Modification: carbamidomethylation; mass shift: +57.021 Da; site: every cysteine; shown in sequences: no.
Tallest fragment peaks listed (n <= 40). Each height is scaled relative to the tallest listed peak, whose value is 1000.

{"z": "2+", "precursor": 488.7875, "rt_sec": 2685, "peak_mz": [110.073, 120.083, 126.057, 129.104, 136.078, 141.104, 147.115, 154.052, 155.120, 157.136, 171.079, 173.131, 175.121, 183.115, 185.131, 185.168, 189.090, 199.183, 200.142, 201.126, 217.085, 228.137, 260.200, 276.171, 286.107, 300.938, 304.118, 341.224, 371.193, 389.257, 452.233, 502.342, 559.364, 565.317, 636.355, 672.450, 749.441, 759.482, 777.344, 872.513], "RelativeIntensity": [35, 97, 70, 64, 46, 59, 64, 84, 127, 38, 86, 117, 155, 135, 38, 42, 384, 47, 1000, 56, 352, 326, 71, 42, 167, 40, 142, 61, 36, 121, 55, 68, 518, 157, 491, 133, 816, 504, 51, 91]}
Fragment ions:
ion	m/z
imm Y	136.078
internal IA-28	157.136
y1	175.121
internal IA	185.131
a2	200.142
b2	228.137
b3	341.224
y3	452.233
y4	565.317
y5	636.355
y6	749.441
Ranked matches: {"NIIAINYR": "99%"}
Chemical formula: C44H73N13O12
Monoisotopic mass: 975.5502 Da
Matched intensity: 46%
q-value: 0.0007
Protein match: NAD kinase (nadK, A0A2R7ZZC7)
Position in protein: 230-237
Taxon: Carnobacterium divergens

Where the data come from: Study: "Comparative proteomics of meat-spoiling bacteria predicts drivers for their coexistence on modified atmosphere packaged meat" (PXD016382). Sample conditions: material: bacterial cells; medium: meat simulation medium; time: exponential growth phase. The proteins underwent trypsin digestion. Recorded with HCD fragmentation (instrument: Q Exactive HF-X).